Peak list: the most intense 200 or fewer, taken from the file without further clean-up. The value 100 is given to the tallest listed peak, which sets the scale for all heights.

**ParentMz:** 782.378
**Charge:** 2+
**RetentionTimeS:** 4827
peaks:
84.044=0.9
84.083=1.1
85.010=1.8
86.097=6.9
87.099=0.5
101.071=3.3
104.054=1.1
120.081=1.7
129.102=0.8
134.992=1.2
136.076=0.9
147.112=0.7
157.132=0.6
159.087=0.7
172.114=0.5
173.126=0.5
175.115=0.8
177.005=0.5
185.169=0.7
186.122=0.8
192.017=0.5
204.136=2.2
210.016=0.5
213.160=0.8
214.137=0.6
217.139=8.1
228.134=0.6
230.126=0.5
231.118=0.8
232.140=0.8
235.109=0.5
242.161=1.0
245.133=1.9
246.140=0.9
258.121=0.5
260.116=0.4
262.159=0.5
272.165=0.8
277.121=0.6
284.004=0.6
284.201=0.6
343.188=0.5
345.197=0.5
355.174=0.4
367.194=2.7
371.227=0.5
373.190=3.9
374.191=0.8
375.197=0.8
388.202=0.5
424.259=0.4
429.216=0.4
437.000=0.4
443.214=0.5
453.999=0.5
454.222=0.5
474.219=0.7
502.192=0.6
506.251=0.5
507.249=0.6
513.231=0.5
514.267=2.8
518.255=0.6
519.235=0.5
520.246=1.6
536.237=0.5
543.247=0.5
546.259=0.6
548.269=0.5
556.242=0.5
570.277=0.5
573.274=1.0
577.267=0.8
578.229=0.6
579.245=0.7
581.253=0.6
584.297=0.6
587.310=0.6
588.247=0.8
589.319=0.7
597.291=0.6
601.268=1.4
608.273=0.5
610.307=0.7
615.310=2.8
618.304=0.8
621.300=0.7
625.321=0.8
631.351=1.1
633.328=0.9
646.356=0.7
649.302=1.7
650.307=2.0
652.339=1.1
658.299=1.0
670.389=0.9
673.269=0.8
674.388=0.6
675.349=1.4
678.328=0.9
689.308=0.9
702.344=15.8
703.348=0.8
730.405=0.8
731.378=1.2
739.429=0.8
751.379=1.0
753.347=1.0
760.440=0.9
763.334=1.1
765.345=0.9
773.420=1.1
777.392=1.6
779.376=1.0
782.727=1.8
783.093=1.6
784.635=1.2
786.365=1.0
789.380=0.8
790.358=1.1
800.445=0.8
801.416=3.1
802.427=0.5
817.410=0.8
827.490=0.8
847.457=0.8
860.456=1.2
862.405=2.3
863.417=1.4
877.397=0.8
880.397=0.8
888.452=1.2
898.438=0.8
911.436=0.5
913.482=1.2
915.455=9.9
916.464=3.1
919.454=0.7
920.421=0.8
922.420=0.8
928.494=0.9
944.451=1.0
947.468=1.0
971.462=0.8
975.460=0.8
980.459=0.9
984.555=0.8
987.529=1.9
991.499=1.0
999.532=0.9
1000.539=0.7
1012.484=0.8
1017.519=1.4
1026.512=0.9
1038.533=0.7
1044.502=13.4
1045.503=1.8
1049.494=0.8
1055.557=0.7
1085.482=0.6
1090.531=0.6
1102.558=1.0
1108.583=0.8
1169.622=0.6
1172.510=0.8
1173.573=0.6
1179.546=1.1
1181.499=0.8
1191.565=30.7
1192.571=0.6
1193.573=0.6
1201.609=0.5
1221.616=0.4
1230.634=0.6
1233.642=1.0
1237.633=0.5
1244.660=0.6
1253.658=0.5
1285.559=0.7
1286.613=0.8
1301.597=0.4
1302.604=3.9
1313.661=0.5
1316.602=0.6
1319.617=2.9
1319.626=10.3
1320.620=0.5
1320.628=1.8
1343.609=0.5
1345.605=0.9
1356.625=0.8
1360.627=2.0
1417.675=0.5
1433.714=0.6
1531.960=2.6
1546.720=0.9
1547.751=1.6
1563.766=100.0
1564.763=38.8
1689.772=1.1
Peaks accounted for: 147.112 y(1), 204.136 y(2), 367.194 y(3), 514.267 y(4), 615.310 y(5), 702.344 y(6), 801.416 y(7), 915.455 y(8), 1044.502 y(9), 1191.565 y(10), 1319.626 y(11), 245.133 b(2), 373.190 b(3), 649.302 b(5), 763.334 b(6), 862.405 b(7), 1360.627 b(11), 129.102 y(1)-18, 186.122 y(2)-18, 597.291 y(5)-18, 898.438 y(8)-17, 1173.573 y(10)-18, 1301.597 y(11)-18, 1302.604 y(11)-17, 355.174 b(3)-18, 1179.546 b(10)-18, 1343.609 b(11)-17, 217.139 a(2), 345.197 a(3), 84.044 imm(E-18), 86.097 imm(L/I), 101.071 imm(Q), 104.054 imm(M), 120.081 imm(F), 136.076 imm(Y), 374.191 b(3)+i, 703.348 y(6)+i, 802.427 y(7)+i, 916.464 y(8)+i, 1045.503 y(9)+i, 1192.571 y(10)+i, 1193.573 y(10)+2i, 1320.620 y(11)+i, 1320.628 y(11)+i
Peptide call: MLQFENVSTFYGK
Confidence: high
Modifications: none | Formula: C72H106N16O21S | Theoretical neutral mass: 1562.7439 Da | Share of listed intensity explained: 36% | Cleavages seen: 11 of 12 | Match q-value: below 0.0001 | Observed mass: 1562.741 Da

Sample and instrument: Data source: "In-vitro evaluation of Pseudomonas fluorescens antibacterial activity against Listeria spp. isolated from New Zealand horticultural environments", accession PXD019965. Sample source (organism): Pseudomonas fluorescens. Recorded for this sample: material: cells; medium: BHI broth; time: 24 h growth; extract: whole-cell lysate, tryptic digest. Enzymatic digestion was performed using trypsin. MS/MS acquired on TripleTOF 6600.